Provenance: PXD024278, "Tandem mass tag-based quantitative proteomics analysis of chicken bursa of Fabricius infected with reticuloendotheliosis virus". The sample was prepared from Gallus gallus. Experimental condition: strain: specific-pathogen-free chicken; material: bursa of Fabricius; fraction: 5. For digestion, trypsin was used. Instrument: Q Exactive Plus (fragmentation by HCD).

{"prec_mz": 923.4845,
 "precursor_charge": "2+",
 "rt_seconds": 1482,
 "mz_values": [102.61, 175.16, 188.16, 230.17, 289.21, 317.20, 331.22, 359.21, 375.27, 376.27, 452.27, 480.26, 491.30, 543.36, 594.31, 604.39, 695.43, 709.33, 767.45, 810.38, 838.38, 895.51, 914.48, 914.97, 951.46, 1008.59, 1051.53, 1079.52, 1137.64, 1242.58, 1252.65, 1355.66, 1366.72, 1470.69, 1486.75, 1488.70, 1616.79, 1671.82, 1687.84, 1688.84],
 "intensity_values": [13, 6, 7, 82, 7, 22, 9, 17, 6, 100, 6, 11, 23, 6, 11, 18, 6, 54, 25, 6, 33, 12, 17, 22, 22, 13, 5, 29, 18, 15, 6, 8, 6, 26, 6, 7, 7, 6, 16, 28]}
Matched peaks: whole tag at 230.17, a1 at 289.21, b1 at 317.20, y1 at 376.27, a2 at 452.27, b2 at 480.26, y2 at 491.30, b3 at 594.31, y3 at 604.39, b4 at 709.33, y4 at 767.45, a5 at 810.38, b5 at 838.38, y5 at 895.51, parent-H2O++ at 914.48, parent-NH3++ at 914.97, b6 at 951.46, y6 at 1008.59, a7 at 1051.53, b7 at 1079.52, y7 at 1137.64, b8 at 1242.58, y8 at 1252.65, b9 at 1355.66, b10 at 1470.69
Peptide call: (tmt)-SYNDELQYLDK(tmt), probability 99%
PTMs: a TMT 6/10/11-plex tag on the N-terminus and a TMT 6/10/11-plex tag on K11
Theoretical neutral mass: 1844.9562 Da
Error: -0.9 ppm
Share of listed intensity explained: 80%
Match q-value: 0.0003
From protein: RNA-splicing ligase RtcB homolog (RTCB, F1NYI3)
Residues: 4-14
Order not shown by the fragments: none